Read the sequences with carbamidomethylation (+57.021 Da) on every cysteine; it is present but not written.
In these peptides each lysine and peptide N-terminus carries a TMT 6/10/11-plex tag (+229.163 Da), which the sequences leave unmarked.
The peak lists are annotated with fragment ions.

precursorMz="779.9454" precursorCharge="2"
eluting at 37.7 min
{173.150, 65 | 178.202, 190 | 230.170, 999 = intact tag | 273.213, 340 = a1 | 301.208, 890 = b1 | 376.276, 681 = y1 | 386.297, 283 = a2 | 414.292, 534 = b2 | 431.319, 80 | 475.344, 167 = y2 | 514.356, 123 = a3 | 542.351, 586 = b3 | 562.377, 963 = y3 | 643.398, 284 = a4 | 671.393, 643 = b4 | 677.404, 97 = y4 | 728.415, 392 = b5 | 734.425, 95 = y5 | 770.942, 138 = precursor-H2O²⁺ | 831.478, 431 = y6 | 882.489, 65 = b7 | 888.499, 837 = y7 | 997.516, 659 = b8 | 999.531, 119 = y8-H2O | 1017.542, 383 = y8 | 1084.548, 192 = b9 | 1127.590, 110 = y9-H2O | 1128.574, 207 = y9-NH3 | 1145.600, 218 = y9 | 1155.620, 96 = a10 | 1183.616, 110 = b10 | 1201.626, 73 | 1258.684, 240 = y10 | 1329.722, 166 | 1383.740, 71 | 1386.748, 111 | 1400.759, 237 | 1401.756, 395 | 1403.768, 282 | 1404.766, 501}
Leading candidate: AIQEGPGDSVK
Probability: 0.99
Modifications: only the fixed ones
Formula: C62[13C]8H117N15[15N]2O22
Monoisotopic mass: 1557.8768 Da
Matched intensity: 83%
Bond coverage: 10 of 10
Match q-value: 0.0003
From protein: Kinesin light chain 4 (Klc4, Q9DBS5)
Location: 518-528
Order taken from the database: none

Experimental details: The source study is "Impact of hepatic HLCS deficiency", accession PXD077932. The sample was obtained from Mus musculus. Experimental condition: run type: fraction series; material: liver; genotype: Hlcs floxed; time: 24 h fasted; tmt mix: eGFP-injected control and iCre-injected Hlcs liver knockout; fraction: 16. The protein sample was treated with trypsin for digestion. Peptides were fragmented with HCD and the spectra were recorded on Orbitrap Fusion Lumos.